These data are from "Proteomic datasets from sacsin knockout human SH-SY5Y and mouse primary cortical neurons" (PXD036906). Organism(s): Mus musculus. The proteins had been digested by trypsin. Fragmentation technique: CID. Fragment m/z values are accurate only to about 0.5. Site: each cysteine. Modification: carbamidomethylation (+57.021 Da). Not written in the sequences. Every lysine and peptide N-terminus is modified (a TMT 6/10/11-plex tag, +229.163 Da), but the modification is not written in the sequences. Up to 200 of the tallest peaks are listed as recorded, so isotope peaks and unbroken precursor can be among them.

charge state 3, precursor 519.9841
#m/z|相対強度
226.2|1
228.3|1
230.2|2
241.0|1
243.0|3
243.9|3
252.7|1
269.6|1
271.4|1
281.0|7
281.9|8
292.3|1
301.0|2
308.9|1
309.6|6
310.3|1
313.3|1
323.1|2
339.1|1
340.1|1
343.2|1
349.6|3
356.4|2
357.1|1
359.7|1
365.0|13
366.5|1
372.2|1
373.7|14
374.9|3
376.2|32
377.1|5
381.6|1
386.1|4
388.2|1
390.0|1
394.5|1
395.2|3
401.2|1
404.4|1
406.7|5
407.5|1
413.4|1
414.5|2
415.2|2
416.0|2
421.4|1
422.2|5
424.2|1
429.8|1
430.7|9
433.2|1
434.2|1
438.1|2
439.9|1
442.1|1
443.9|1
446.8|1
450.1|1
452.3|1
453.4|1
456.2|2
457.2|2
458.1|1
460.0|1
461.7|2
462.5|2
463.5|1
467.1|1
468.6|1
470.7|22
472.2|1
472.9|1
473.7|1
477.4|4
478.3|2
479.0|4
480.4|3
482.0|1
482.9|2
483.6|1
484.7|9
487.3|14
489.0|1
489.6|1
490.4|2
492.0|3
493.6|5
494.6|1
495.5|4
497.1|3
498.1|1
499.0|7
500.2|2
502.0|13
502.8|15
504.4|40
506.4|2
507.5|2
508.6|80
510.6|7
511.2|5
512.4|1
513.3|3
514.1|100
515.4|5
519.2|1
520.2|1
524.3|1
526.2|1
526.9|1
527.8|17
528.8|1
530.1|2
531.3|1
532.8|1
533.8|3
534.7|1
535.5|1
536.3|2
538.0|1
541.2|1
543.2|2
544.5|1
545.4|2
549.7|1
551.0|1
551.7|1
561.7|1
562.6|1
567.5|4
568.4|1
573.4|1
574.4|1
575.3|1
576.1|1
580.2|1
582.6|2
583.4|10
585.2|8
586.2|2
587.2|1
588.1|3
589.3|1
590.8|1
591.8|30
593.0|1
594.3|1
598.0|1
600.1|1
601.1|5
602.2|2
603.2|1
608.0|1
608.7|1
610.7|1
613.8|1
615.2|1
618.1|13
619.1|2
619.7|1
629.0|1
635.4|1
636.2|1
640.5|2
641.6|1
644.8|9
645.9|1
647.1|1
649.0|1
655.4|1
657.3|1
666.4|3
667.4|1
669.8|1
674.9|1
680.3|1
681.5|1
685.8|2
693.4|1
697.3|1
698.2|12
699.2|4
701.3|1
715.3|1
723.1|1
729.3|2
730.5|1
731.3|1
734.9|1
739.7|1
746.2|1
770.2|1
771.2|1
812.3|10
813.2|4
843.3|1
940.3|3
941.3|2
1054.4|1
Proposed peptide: IIEINQNQK [99%]
PTMs: only the fixed ones; Theoretical neutral mass: 1556.9292 Da; Error: +0.8 ppm; Protein match: Transcription intermediary factor 1-alpha (Trim24, Q64127)
Labelled peaks: 349.6 = b(4)^2 | 373.7 = y(4)^2 | 376.2 = y(1) | 377.1 = y(1) M+1 | 406.7 = b(5)^2 | 430.7 = y(5)^2 | 470.7 = b(6)^2 | 487.3 = y(6)^2 | 504.4 = y(2) | 514.1 = parent-18^3 | 527.8 = b(7)^2 | 585.2 = b(3) | 586.2 = b(3) M+1 | 591.8 = b(8)^2 | 601.1 = y(3)-17 | 602.2 = y(3)-17 M+1 | 618.1 = y(3) | 619.1 = y(3) M+1 | 698.2 = b(4) | 699.2 = b(4) M+1 | 812.3 = b(5) | 813.2 = b(5) M+1 | 940.3 = b(6) | 941.3 = b(6) M+1